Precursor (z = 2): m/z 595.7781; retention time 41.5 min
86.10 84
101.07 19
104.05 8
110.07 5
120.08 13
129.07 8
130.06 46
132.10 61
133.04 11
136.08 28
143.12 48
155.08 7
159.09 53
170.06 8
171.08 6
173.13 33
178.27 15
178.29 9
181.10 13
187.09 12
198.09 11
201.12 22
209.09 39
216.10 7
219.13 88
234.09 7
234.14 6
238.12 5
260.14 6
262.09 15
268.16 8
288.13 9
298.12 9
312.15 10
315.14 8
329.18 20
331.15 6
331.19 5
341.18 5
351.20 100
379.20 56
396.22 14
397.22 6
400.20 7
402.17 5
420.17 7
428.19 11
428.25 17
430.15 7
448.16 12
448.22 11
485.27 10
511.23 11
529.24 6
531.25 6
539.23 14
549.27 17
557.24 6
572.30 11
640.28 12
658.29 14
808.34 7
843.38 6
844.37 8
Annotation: y1 +L at 132.10, y2 +S at 219.13, b5 at 557.24, b6 +T at 658.29, b7 +W at 844.37, y2-H2O at 201.12, y3-H2O at 329.18, b2-H2O at 209.09, b4-H2O at 379.20, b5-H2O at 539.23, b6-H2O at 640.28, a5 at 529.24, int PG at 155.08, int QS-H2O at 198.09, int QS at 216.10, int C[Carbamidomethyl]T-CO at 234.09, int TW-CO at 260.14, int C[Carbamidomethyl]T at 262.09, int PGL at 268.16, int TW at 288.13, int WQ at 315.14, int GLC[Carbamidomethyl] at 331.15, int WQS at 402.17, int PGLC[Carbamidomethyl] at 428.19, int C[Carbamidomethyl]TW-H2O at 430.15, int C[Carbamidomethyl]TW at 448.16, imm L/I at 86.10, imm Q at 101.07, imm C(cam) at 133.04, imm W at 159.09
Proposed peptide: EPGLC[Carbamidomethyl]TWQSL
Certainty: 99%
Competing matches: n/a
Monoisotopic mass: 1189.5438 Da | Intensity explained: 55% | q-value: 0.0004 | Protein's organism: Homo sapiens | Termini: one end was not made by the enzyme | Stretches of unproven order: E1-C5

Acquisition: In terms of species, the sample is from Homo sapiens. Conditions of this sample: material: conditioned medium; strain: follower subpopulation. Digestion: trypsin. Recorded with HCD fragmentation (instrument: Thermo Orbitrap Fusion Lumos Tribrid).